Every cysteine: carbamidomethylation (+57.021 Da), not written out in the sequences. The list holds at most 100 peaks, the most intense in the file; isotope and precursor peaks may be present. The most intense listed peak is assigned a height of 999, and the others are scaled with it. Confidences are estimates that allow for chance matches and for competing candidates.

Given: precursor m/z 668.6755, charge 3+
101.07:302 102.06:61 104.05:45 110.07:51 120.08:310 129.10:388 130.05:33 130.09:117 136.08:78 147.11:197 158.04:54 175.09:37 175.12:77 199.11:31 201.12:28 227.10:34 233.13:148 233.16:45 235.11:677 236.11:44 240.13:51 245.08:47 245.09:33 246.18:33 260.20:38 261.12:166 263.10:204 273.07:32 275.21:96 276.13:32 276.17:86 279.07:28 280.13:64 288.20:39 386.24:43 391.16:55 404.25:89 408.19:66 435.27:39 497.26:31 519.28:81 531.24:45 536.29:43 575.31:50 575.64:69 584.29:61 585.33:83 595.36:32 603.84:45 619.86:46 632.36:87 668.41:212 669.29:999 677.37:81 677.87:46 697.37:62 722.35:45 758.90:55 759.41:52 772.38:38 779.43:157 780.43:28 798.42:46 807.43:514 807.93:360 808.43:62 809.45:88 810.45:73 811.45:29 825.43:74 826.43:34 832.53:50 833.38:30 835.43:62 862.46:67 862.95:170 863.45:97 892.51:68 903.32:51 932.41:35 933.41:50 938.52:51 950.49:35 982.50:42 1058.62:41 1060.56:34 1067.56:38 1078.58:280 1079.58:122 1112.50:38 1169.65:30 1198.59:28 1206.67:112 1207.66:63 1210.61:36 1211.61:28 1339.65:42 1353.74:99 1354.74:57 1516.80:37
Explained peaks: 147.11 = y1; 275.21 = y2; 404.25 = y3; 519.28 = y4; 632.36 = y5; 779.43 = y6; 892.51 = y7; 1078.58 = y9; 1206.67 = y10; 603.84 = y10++; 1353.74 = y11; 677.37 = y11++; 1516.80 = y12; 758.90 = y12++; 807.43 = y13++; 263.10 = b2; 391.16 = b3; 1112.50 = b9; 129.10 = y1-H2O; 130.09 = y1-NH3; 386.24 = y3-H2O; 1060.56 = y9-H2O; 798.42 = y13-H2O++; 862.46 = y14-H2O++; 862.95 = y14-NH3++; 245.09 = b2-H2O; 235.11 = a2; 233.13 = int PY-CO; 245.08 = int DE; 261.12 = int PY; 276.13 = int FQ; 276.17 = int FK; 408.19 = int PYF; 536.29 = int PYFK; 722.35 = int PYFKGE; 101.07 = immonium Q; 102.06 = immonium E; 120.08 = immonium F; 136.08 = immonium Y; 236.11 = a2 M+1; 677.87 = y11++ M+1; 759.41 = y12++ M+1; 780.43 = y6 M+1; 807.93 = y13++ M+1; 808.43 = y13++ M+2; 863.45 = y14-NH3++ M+1; 1079.58 = y9 M+1; 1354.74 = y11 M+1
Candidate sequences:
- DFQPYFKGEIFLDEKK (high)
Modifications: none | Calculated monoisotopic mass: 2003.0040 Da | Precursor mass error: +0.3 ppm | Explained intensity: 64% | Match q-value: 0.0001 | From protein: Peroxiredoxin-like 2A (PRXL2A, Q9BRX8) | Protein positions: 123-138 | Organism: Homo sapiens | Precursor neutral mass: 2003.005 Da | Residues the ladder does not order: D1-F2, G8-E9

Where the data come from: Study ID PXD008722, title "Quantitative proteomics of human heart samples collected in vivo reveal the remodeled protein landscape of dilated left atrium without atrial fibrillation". The biological material was derived from Homo sapiens. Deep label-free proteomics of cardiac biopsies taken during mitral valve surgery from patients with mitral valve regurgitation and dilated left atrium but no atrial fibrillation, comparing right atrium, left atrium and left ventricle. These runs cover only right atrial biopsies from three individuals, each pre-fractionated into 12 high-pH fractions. Peptides were generated by digestion with trypsin. Recorded with HCD fragmentation (instrument: Q Exactive).